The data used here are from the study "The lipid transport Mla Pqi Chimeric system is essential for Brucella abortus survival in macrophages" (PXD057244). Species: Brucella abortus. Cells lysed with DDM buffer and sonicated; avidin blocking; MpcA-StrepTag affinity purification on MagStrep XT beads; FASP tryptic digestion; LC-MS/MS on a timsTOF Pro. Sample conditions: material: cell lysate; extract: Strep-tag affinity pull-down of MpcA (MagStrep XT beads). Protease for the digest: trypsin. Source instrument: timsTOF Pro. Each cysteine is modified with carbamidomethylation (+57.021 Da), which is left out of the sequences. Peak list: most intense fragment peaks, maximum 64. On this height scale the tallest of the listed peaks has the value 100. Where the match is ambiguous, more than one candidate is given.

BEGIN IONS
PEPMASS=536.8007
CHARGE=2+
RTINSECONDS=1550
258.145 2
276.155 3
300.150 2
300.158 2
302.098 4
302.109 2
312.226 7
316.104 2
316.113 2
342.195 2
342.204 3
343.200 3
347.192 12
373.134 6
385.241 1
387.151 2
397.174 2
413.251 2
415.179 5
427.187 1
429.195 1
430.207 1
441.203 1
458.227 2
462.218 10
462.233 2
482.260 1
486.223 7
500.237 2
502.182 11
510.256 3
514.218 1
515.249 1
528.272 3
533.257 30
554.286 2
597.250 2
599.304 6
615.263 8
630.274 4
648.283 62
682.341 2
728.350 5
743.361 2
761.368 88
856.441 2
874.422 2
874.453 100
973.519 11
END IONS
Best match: VVILDADAEK, probability 99%
Calculated monoisotopic mass: 1071.5812 Da
Precursor error: +5.3 ppm
Share of listed intensity explained: 82%
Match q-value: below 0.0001
From protein: DUF2218 domain-containing protein (BruAb1_1279, Q57CL8)
Organism: Brucella abortus
Assignments: 276.16 y(2) | 347.19 y(3) | 462.22 y(4) | 533.26 y(5) | 648.28 y(6) | 761.37 y(7) | 874.45 y(8) | 973.52 y(9) | 312.23 b(3) | 258.15 y(2)-H2O | 515.25 y(5)-H2O | 630.27 y(6)-H2O | 743.36 y(7)-H2O | 856.44 y(8)-H2O | 300.16 LDA internal | 302.10 DAD internal | 316.11 DAE internal | 342.20 ILD internal | 373.13 DADA internal | 387.15 ADAE internal | 415.18 LDAD internal